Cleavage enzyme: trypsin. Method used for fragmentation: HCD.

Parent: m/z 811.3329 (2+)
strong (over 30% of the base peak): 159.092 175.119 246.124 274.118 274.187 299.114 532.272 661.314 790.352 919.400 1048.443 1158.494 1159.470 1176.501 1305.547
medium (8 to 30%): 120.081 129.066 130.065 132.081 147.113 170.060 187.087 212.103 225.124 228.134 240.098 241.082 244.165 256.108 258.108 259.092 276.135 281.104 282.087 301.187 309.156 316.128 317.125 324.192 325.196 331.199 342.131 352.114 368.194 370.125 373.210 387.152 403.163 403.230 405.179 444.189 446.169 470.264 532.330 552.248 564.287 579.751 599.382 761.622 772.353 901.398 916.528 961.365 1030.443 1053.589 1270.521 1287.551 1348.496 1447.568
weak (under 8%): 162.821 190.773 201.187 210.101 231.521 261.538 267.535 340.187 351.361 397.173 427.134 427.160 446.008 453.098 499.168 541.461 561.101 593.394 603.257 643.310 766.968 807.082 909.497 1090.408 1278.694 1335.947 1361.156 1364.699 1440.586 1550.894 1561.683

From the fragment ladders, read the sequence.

Neutral precursor mass: 1620.651 Da, from m/z 811.3329 at charge 2+.

Starting from water plus a proton (19.018), the y series reads from the C-terminus:
y1 175.119: +156.101 = R
y2 274.187: +99.068 = V
y3 403.230: +129.043 = E
y4 532.272: +129.042 = E
y5 661.314: +129.042 = E
y6 790.352: +129.038 = E
y7 919.400: +129.048 = E
y8 1048.443: +129.043 = E
y9 1176.501: +128.058 = Q
y10 1305.547: +129.046 = E
What is left from the last y ion to MH+: 316.11 = a gap of unknown composition

b series, read from the N-terminus, beginning at a proton (1.007):
b2 317.125: +316.118 = possibly C(+57.02) + R (order not shown)
b3 446.169: +129.044 = E
b(n) 961.365: +515.196 = a gap of unknown composition
b(n) 1090.408: +129.043 = E
b(n) 1348.496: +258.088 = perhaps E + E
MH+ less water exceeds the last b ion by 255.15, corresponding to possibly R + V (order not shown)

Sequence with mass gaps: [316.118 Da]EQEEEEEEVR.

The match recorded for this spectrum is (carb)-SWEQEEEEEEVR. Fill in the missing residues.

316.118: (carb)-SW, 316.117 by calculation
Total: 1620.654 Da calculated, 1620.651 Da from the precursor.

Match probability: 99%
Peak labels:
mz,ion
159.092,imm W
919.400,y7+
1048.443,y8+
1176.501,y9+
175.119,y1+
1305.547,y10+
299.114,b2-H2O+
790.352,y6+
661.314,y5+
532.272,y4+
274.187,y2+
1158.494,y9-H2O+
1159.470,y9-NH3+
258.108,int. EQ
316.128,int. WE
403.230,y3+
1030.443,y8-H2O+
241.082,int. EE-H2O
240.098,int. EQ-H2O
259.092,int. EE
317.125,b2+
446.169,b3+
901.398,y7-H2O+
1348.496,b10+
444.189,int. WEQ
387.152,int. EQE
772.353,y6-H2O+
961.365,b7+
579.751,y9-H2O++
1090.408,b8+
643.310,y5-H2O+